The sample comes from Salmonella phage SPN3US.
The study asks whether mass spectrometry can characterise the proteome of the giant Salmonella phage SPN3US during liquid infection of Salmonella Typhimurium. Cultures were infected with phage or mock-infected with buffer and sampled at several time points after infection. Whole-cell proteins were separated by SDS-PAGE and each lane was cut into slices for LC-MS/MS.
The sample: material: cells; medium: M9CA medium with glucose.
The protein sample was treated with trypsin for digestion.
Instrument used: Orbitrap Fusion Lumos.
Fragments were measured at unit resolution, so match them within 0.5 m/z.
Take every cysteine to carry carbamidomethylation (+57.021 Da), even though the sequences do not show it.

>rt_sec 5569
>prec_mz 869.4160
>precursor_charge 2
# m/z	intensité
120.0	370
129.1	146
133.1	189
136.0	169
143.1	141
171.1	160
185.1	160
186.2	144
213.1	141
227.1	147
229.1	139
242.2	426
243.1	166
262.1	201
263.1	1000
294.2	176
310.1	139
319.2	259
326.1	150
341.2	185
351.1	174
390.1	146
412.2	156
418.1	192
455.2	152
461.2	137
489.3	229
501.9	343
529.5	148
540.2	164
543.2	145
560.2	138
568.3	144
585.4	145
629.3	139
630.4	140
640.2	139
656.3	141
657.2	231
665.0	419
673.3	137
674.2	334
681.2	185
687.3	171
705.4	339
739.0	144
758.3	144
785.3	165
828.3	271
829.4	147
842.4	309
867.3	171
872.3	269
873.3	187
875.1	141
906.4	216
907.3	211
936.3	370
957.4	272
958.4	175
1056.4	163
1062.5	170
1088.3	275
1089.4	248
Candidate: NFGVAIAEPFSNNNPF
Chance of being right: 90%
Alternative assignments: -
Molecular formula: C80H112N20O24
Precursor error: +0.9 ppm
Explained intensity: 28%
Cleavages seen: 7 of 15
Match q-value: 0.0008
Ions assigned: Imm-F = 120.0 | b2 = 262.1 | y2 = 263.1 | b3 = 319.2 | a4 = 390.1 | b4 = 418.1 | a5 = 461.2 | b5 = 489.3 | b6-17 = 585.4 | b7-17 = 656.3 | b7 = 673.3 | y6-18 = 674.2 | b8-17 = 785.3 | y8 = 936.3